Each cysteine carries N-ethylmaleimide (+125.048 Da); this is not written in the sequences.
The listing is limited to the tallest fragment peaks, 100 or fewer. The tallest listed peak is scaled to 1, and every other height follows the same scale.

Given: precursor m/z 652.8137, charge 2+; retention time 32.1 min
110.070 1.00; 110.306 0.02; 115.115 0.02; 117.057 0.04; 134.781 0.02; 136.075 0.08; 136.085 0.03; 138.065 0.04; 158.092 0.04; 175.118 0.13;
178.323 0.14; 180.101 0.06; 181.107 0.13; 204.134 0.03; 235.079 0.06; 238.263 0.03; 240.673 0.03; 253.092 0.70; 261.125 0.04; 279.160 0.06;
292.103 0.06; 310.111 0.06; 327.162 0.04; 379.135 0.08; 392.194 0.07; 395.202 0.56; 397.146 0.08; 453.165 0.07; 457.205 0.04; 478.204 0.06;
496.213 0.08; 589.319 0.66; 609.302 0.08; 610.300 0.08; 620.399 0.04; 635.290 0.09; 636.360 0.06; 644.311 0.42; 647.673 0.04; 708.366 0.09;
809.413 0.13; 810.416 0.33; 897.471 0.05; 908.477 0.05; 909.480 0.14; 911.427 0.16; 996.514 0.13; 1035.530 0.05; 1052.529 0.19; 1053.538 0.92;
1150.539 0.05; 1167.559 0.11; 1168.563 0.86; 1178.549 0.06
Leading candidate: HDGSVTVVDYGR (99%)
Modified residues: none | Chemical formula: C55H85N17O20 | Monoisotopic mass: 1303.6157 Da | Protein: BY PROTMAP: gi|647403223|emb|CDR49365.1| RHTO0S26e00276g1_1 [Rhodosporidium toruloides] (FGENESH: predicted gene_4.141, A0A0K3C9R7) | Protein positions: 831-842 | Species: Rhodotorula toruloides | Measured neutral mass: 1303.613 Da | Stretches of unproven order: V8-D9, Y10-G11
Peak labels:
| m/z | ion |
|---|---|
| 110.070 | immonium H |
| 253.092 | b2 |
| 395.202 | y3 |
| 1052.529 | y10 |
| 809.413 | y7 |
| 175.118 | y1 |
| 1167.559 | y11 |
| 708.366 | y6 |
| 379.135 | b4-18 |
| 609.302 | y5 |
| 397.146 | b4 |
| 496.213 | b5 |
| 136.075 | immonium Y |
| 235.079 | b2-18 |
| 310.111 | b3 |
| 292.103 | b3-18 |
| 478.204 | b5-18 |
| 1150.539 | y11-17 |
| 908.477 | y8 |
| 158.092 | y1-17 |

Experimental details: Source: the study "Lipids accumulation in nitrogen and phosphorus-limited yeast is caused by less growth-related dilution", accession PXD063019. Organisms in this study: Yarrowia lipolytica and Rhodotorula toruloides. Sample details: strain: IFO0880; material: cells; method: label-free data-dependent acquisition, Orbitrap Fusion Lumos. enzyme=trypsin. Fragmented by HCD.